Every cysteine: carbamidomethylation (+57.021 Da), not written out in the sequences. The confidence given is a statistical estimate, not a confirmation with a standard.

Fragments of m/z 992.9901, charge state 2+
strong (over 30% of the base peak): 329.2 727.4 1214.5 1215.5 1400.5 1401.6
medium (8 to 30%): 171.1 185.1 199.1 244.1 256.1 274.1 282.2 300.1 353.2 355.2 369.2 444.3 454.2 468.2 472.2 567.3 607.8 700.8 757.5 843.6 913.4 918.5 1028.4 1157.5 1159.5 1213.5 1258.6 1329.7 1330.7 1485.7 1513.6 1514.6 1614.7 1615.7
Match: VVTATLWGEDADK(+8)FDGSR(+10)
Probability correct: 0.99
Chemical formula: C74[13C]12H131N17[15N]6O30
Calculated mass: 1983.9657 Da
Backbone bonds with an ion: 12 of 17
Residues the ladder does not order: A11-D12, K13-D15, G16-S17
Fragment annotation:
a2+ 171.1
y1+ 185.1
b2+ 199.1
b3-H2O+ 282.2
b3+ 300.1
y3+ 329.2
b4-H2O+ 353.2
y4+ or a5+ 444.3
b5-H2O+ 454.2
b5+ 472.2
b6-H2O+ 567.3
y11++ 607.8
y12++ 700.8
y6+ 727.4
y13++ 757.5
y15++ 843.6
y8+ 913.4
y9+ 1028.4
y10+ 1157.5
y11+ 1214.5
y11+ iso1 1215.5
b12+ 1258.6
y12+ 1400.5
y12+ iso1 1401.6
y13+ 1513.6
y13+ iso1 1514.6
y14+ 1614.7
y14+ iso1 1615.7

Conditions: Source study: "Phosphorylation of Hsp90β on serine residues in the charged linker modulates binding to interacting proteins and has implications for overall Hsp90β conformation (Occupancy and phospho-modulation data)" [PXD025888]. The sample analysed here came from Homo sapiens. Recorded on Orbitrap Fusion. MS2 resolution: low (0.5 m/z tolerance).